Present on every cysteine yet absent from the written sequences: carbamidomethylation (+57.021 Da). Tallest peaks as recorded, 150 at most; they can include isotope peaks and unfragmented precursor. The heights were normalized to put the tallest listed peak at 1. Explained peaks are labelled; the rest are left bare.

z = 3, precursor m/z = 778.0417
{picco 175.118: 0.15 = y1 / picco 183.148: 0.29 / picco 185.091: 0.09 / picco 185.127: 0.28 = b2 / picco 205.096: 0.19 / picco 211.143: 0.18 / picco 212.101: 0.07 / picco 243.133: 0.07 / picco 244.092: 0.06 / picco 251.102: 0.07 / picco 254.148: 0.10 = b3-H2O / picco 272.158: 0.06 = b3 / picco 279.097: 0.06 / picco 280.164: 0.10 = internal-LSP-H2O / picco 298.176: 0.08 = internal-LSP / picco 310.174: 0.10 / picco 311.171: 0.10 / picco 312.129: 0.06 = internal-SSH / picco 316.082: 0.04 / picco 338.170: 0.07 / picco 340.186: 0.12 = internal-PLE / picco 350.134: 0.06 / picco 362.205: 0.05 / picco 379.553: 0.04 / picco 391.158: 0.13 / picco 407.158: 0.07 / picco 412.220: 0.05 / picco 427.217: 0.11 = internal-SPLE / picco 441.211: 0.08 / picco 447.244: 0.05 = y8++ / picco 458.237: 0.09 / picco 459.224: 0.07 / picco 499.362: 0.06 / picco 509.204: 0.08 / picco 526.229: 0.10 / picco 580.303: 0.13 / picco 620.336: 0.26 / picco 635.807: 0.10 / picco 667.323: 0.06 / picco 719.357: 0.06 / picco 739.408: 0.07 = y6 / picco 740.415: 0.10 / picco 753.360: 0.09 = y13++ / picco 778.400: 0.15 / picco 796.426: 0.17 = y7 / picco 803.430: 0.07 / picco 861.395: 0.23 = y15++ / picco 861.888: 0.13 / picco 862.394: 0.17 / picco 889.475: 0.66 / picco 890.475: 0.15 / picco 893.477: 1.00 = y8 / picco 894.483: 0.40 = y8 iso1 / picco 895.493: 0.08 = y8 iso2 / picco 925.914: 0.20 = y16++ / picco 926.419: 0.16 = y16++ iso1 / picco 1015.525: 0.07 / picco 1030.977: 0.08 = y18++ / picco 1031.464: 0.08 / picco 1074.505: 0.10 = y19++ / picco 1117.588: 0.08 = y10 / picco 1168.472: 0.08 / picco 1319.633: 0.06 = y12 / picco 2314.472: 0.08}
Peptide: ALSPLESEWDSSHPGPPEQLR, 0.99
Mods: none
Calculated mass: 2331.1131 Da
Precursor mass error: -4.2 ppm
Share of listed intensity explained: 45%
Species: Nitrospira moscoviensis
Order not fixed by the main ion series: A1-L2, P4-L5, S7-E8, D10-S11, S12-H13, P16-L20

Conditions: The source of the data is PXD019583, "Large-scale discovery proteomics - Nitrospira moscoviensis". Organism: Nitrospira moscoviensis. Deep discovery proteomics of the nitrite-oxidizing bacterium Nitrospira moscoviensis grown on nitrite in a membrane bioreactor, to confirm expression of a genome-scale metabolic model. A soluble/whole-cell protein digest was split into 8 high pH reversed-phase fractions, and a membrane protein fraction was digested with five protease schemes; each was injected in duplicate. Sample details: run type: fraction series; strain: M-1; genome: NZ_CP011801.1; material: cells; medium: NOB mineral salts medium with nitrite; setting: membrane bioreactor, steady state; extract: soluble protein fraction, high pH reversed-phase fractionated; fraction: high pH fraction 4. The proteins had been digested by trypsin. Which instrument? Q Exactive.